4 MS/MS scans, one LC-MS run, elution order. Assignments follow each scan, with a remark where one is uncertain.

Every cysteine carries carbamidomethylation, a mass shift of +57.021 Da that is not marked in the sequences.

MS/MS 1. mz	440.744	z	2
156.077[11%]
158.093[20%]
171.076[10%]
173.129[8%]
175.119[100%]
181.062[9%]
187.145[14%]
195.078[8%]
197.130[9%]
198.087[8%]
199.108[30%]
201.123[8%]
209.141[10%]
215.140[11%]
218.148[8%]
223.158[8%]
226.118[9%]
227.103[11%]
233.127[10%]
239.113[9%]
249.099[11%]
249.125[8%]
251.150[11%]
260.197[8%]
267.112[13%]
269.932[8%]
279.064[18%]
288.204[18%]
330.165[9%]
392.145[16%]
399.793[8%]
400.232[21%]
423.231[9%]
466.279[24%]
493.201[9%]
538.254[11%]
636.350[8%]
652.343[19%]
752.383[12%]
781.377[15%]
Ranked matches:
1. KTLDM[Dioxidation]IK, 0.40
Neutral mass: 879.473 Da
Fragment ions:
260.197 y2
423.231 y3
538.254 y4
752.383 y6

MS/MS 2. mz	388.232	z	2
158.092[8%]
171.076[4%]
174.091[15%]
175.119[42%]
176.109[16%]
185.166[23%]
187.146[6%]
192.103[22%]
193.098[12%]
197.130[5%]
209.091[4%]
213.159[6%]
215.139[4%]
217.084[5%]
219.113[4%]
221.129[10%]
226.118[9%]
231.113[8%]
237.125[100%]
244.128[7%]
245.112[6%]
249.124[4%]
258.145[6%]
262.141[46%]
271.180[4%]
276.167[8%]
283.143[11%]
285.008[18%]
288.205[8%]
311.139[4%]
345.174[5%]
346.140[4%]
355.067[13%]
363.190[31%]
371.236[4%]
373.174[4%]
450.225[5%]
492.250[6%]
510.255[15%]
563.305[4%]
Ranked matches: unknown
Neutral mass: 774.449 Da

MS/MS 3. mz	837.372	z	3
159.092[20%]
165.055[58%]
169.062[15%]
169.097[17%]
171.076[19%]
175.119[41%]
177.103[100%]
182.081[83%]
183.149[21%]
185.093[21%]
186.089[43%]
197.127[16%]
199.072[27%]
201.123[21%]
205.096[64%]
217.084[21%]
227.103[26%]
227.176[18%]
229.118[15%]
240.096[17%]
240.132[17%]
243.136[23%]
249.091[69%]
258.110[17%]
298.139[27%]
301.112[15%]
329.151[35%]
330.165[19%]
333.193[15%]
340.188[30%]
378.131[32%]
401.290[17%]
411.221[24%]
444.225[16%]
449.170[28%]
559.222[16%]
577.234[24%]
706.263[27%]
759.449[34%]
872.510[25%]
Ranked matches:
1. M[Oxidation]TEAQEDGQSTSELIGQFGVGFY, 0.90
Elemental formula: C108H160N26O41S | Cleavages seen: 7 of 22 | Neutral mass: 2509.094 Da
Fragment ions:
182.081 y1
185.093 b2-64
249.091 b2
301.112 int. DGQ
329.151 y2
330.165 int. SEL
378.131 b3
449.170 b4
559.222 b5-18
577.234 b5
706.263 b6

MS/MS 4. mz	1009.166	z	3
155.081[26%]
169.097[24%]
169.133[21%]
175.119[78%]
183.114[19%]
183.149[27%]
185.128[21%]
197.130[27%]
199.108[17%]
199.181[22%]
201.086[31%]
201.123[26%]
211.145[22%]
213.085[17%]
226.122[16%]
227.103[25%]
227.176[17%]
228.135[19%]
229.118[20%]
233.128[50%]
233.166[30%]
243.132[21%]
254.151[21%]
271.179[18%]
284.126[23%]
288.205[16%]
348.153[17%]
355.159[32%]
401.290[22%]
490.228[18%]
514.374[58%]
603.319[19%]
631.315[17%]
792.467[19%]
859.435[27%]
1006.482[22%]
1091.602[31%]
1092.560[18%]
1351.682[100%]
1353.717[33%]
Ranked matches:
1. VPEGAYLEFFIDNIPYSM[Oxidation]EYDILIR picked at isotope +2, 0.85
2. VPEGAYLEFFIDNIP[Oxidation]YSMEYDILIR picked at isotope +2, 0.05
Elemental formula: C142H207N29O42S | Cleavages seen: 6 of 24 | Neutral mass: 3024.476 Da (M+2 peak)
Fragment ions (first sequence):
169.133 a2
175.119 y1
197.130 b2
271.179 y2-17
284.126 int. PEG
288.205 y2
401.290 y3
514.374 y4
631.315 int. PEGAYL
792.467 y6

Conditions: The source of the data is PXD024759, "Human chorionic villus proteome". The origin of the sample is Homo sapiens. Protein cleavage by trypsin. The instrument in this experiment was Q Exactive.